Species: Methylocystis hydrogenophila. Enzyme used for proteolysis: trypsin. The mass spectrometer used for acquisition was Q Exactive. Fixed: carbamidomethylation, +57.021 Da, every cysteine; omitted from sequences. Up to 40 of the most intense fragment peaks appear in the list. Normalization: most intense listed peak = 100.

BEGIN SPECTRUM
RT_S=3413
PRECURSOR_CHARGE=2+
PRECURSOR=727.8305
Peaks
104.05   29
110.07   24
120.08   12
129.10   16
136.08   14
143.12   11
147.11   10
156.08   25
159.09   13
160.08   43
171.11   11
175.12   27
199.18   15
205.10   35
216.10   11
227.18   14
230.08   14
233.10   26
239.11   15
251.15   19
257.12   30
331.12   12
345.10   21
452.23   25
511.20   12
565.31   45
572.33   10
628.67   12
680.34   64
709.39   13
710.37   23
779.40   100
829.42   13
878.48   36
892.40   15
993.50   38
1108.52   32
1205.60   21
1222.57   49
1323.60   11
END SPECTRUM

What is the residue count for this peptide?
Number of residues: 12.

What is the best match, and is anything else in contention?
MTNDDVVDLYNR
Assignment confidence: 0.99

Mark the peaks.
104.05: M immonium, 136.08: Y immonium, 175.12: y1, 205.10: a2, 216.10: int TN, 230.08: int ND, 233.10: b2, 331.12: int TND, 345.10: int NDD, 452.23: y3, 565.31: y4, 680.34: y5, 779.40: y6, 878.48: y7, 993.50: y8, 1108.52: y9, 1222.57: y10